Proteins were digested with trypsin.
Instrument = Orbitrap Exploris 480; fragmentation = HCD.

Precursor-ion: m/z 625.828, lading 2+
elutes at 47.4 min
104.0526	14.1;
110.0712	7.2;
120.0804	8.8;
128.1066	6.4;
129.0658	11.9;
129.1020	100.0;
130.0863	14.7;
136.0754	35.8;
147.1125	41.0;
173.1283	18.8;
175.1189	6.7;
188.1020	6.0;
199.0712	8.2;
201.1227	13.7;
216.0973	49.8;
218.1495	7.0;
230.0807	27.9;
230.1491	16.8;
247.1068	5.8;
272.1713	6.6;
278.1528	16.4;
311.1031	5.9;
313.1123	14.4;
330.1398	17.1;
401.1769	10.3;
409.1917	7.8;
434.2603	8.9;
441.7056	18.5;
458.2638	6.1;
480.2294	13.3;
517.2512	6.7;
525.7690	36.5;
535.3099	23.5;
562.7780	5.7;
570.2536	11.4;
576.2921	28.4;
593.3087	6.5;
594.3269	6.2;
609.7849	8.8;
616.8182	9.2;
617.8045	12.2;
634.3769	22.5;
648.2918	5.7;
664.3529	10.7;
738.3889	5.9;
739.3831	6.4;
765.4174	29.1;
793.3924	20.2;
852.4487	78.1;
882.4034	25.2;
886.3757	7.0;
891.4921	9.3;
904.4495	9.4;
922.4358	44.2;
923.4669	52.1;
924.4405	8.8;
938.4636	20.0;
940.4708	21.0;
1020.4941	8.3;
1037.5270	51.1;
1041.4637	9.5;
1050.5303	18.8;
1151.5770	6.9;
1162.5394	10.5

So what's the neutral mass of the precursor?
A neutral mass of 1249.641 Da follows from (m/z − 1.00728) × 2.

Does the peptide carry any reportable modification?
None.

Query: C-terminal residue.
K (lysine).

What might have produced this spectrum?
VTKEEAIAMMK
Posterior probability: 99%

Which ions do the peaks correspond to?
y1 (147.1125), y2 (278.1528), y3 (409.1917), y4 (480.2294), y5 (593.3087), y6 (664.3529), y7 (793.3924), y8 (922.4358), y9 (1050.5303), y9²⁺ (525.7690), y10 (1151.5770), y10²⁺ (576.2921), b2 (201.1227), b4 (458.2638), y1-H2O (129.1020), y1-NH3 (130.0863), y9-NH3²⁺ (517.2512), a2 (173.1283), precursor-H2O²⁺ (616.8182), M immonium (104.0526)
Likely co-fragmented peptide: TNNASMVTSSLK, 2+, precursor 626.81. Ions: b2 (216.0973), b3 (330.1398), b4 (401.1769), y4 (434.2603), y5 (535.3099), y6 (634.3769), y7 (765.4174), y8 (852.4487), y10 (1037.5270)